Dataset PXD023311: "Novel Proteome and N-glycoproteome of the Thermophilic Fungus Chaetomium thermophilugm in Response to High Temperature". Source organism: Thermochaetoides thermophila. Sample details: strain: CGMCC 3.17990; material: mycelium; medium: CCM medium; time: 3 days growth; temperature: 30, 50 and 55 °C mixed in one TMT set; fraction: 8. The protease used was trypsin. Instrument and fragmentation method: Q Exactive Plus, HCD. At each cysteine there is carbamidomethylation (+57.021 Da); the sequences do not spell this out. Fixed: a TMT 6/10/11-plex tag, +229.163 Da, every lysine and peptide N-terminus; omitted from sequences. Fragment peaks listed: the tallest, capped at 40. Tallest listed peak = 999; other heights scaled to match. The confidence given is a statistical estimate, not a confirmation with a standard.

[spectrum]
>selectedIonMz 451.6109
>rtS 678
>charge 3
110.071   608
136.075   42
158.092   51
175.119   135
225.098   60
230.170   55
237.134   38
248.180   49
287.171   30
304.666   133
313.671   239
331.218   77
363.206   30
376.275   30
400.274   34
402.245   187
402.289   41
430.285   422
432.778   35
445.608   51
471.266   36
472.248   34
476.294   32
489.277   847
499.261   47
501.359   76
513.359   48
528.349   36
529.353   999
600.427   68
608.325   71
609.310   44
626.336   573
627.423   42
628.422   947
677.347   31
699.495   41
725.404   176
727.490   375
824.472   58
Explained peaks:
175.12 y1 +R
402.25 y4 +AGV
489.28 y5 +S
626.34 y6 +H
313.67 y6^2+
725.40 y7 +V
363.21 y7^2+
824.47 y8 +V
331.22 b1 +T
430.29 b2 +V
529.35 b3 +V
628.42 b4 +V
727.49 b5 +V
432.78 b6^2+ +H
476.29 b7^2+ +S
158.09 y1-NH3
471.27 y5-H2O
472.25 y5-NH3
608.33 y6-H2O
609.31 y6-NH3
304.67 y6-H2O^2+
402.29 a2
501.36 a3
600.43 a4
699.50 a5
445.61 precursor-H2O^3+
225.10 int(HS)
237.13 int(VH)
110.07 Imm-H
230.17 tag ion
Candidate sequences: {"TVVVVHSAGVR": 0.99}
Modifications: only the fixed ones
Elemental formula: C57[13C]4H106N17[15N]O16
Precursor mass error: -2.2 ppm
Cleavages seen: 8 of 10
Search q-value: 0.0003
Protein match: Beta-glucosidase cel3A (CTHT_0046670, G0S9P9)
Location: 565-575